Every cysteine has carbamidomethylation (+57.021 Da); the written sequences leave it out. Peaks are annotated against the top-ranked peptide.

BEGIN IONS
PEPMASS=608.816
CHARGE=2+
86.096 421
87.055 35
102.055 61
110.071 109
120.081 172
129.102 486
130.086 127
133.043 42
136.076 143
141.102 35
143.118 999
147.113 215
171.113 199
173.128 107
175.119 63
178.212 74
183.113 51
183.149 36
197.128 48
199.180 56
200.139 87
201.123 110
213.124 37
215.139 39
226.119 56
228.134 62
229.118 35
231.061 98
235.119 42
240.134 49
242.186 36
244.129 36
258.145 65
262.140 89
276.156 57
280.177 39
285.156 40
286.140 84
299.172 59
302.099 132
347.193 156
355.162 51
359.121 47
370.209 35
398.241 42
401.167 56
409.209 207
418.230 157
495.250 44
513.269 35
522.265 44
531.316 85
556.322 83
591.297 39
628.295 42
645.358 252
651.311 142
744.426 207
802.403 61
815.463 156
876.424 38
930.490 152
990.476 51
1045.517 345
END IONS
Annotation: no ion series assigned
Leading candidate: unknown
Precursor neutral mass: 1215.617 Da

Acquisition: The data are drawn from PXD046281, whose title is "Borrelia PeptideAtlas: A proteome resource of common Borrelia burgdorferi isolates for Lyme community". The sample material stems from Borreliella burgdorferi. Experimental condition: run type: fraction series; strain: B31-5A4; extract: total proteome, high pH reversed-phase fractionation; fraction: fraction 12.